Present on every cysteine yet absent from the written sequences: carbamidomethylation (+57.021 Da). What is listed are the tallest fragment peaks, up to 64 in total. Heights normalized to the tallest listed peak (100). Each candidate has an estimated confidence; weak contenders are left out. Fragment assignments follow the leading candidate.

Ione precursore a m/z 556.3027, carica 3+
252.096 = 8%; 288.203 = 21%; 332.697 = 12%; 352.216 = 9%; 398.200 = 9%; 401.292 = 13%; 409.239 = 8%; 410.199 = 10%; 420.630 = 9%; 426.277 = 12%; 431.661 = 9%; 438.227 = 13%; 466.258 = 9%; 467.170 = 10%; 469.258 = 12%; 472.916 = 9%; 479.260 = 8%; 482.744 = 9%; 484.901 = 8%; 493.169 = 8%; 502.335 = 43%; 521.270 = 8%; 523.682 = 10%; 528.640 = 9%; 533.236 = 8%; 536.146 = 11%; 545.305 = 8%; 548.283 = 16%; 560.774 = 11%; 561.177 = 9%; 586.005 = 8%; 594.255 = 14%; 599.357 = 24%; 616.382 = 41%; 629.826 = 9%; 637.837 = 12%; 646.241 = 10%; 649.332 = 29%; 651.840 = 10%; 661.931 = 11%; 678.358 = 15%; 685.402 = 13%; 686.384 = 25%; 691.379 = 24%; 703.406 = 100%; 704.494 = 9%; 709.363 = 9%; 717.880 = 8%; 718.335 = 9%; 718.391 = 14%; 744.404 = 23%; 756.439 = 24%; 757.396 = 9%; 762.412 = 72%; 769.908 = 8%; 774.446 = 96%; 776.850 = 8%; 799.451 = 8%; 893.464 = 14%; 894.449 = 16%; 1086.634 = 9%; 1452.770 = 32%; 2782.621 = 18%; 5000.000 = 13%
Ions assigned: {"288.203": "y2", "401.292": "y3", "502.335": "y4", "616.382": "y5", "703.406": "y6", "774.446": "y7", "545.305": "y10++", "678.358": "y12++", "1452.770": "y13", "691.379": "b6", "762.412": "b7", "893.464": "b8", "482.744": "b9++", "599.357": "y5-NH3", "685.402": "y6-H2O", "686.384": "y6-NH3", "756.439": "y7-H2O", "717.880": "y13-H2O++", "744.404": "b7-H2O", "438.227": "b8-H2O++", "548.283": "internal PHELA"}
Best match: LTPHELAMASNTIIR [confident, 99%]
Formula: C72H123N21O22S
Error: -0.6 ppm
Backbone bonds with an ion: 11 of 14

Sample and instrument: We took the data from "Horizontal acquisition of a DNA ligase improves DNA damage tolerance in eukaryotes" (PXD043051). Species sampled: Adineta vaga. Conditions of this sample: material: whole animal soluble protein extract. The enzyme used for digestion was trypsin. The data come from timsTOF Pro.